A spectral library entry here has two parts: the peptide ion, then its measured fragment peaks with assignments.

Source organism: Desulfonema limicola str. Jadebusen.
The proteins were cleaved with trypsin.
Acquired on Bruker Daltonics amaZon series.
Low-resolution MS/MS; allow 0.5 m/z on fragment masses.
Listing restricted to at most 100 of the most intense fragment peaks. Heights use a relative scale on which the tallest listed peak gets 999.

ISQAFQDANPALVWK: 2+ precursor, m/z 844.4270
[333.31] 434 "y2"
[348.21] 105
[406.05] 124
[432.31] 192 "y3"
[459.41] 180
[472.41] 209
[532.61] 110
[547.22] 111 "b5"
[564.61] 122
[599.21] 132
[605.41] 197
[619.41] 152
[659.53] 152
[664.61] 185
[675.01] 115
[676.41] 104
[677.46] 234
[713.61] 289 "y6"
[719.21] 128
[728.41] 143
[744.41] 101 "y13++"
[762.51] 305 "a7"
[787.68] 206
[789.61] 115
[790.56] 999 "b7"
[798.57] 720
[799.64] 110
[801.86] 115
[823.61] 116
[826.23] 100
[827.72] 212 "y7"
[836.45] 626
[870.69] 207
[873.50] 351
[886.01] 144
[891.65] 925
[906.41] 115
[907.21] 100
[910.01] 124
[918.62] 158
[958.34] 140
[969.89] 127
[976.57] 193
[988.61] 145
[995.79] 323
[1012.71] 336
[1013.76] 222
[1025.81] 109
[1064.01] 282
[1141.61] 134 "y10"
[1200.18] 208
[1256.63] 313 "b12"
[1288.01] 122
[1337.49] 172
[1355.74] 217 "b13"
[1356.73] 103 "b13 isotope"
[1359.81] 101 "y12"
[1485.94] 103
[1538.83] 146
[1643.41] 275
[1649.88] 114
[1669.53] 116
[3082.97] 231
Match probability: 0.99

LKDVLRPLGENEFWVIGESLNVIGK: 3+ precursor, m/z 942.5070
[245.24] 81
[260.01] 73
[358.36] 96
[504.39] 979
[561.41] 82 "b10++"
[643.73] 81 "y6"
[683.41] 119
[730.53] 96 "y7"
[736.41] 119
[757.03] 92
[916.53] 354 "y9"
[924.13] 122
[939.85] 66
[955.47] 444 "b16++"
[973.42] 156
[984.09] 358 "b17++"
[987.78] 185
[992.53] 126 "b9"
[994.62] 63
[1006.00] 70
[1007.41] 88
[1009.64] 90
[1021.81] 65
[1027.39] 76
[1028.81] 102
[1029.76] 117 "y10"
[1030.88] 106
[1039.63] 64 "b18-H2O++"
[1042.57] 66
[1047.21] 85
[1048.70] 270 "b18++"
[1050.63] 109
[1069.90] 140
[1084.54] 61
[1092.21] 100 "b19++"
[1093.13] 75
[1140.21] 66
[1150.41] 75
[1182.21] 69
[1195.61] 88
[1205.74] 67 "b21++"
[1234.12] 101
[1242.81] 82
[1250.61] 89
[1254.27] 366
[1267.68] 64
[1268.40] 115
[1312.21] 478 "b23++"
[1340.34] 70 "b24++"
[1340.81] 161
[1362.74] 84
[1363.02] 64
[1380.92] 423
[1381.92] 196
[1511.98] 92 "b13"
[1698.03] 139 "b14"
[1738.04] 122
[1773.51] 77
[1793.99] 62
[1796.99] 999 "b15"
[1866.23] 302
[1869.51] 360
[2296.31] 153 "b20"
Match probability: 0.99

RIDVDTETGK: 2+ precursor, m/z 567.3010
[147.15] 57 "y1"
[157.01] 56
[225.04] 47
[305.14] 317 "y3"
[307.21] 38
[341.41] 33
[360.81] 40
[385.27] 406 "b3"
[390.61] 53
[398.02] 80
[404.21] 89
[406.61] 180
[410.01] 79
[410.81] 105
[450.21] 41
[453.22] 71
[456.41] 67 "a4"
[506.21] 49
[511.21] 45
[521.81] 34
[527.41] 42
[535.36] 999 "y5"
[538.00] 87
[545.46] 268
[545.98] 136
[549.18] 103
[549.74] 357
[557.39] 72
[581.41] 107 "b5-H2O"
[582.61] 53
[584.70] 102
[585.79] 94
[599.46] 493 "b5"
[620.41] 69
[652.60] 42
[663.41] 48
[682.58] 35 "b6-H2O"
[693.41] 51
[722.13] 39
[749.42] 298 "y7"
[829.55] 163 "b7"
[830.55] 52 "b7 isotope"
[864.21] 36
[864.61] 66 "y8"
[886.61] 37
[895.41] 74
[921.49] 59
[930.42] 41 "b8"
[931.62] 58
[977.68] 44 "y9"
[1005.47] 117
[1006.42] 36
[1007.81] 93
[1115.60] 935
[1263.71] 49
Match probability: 0.99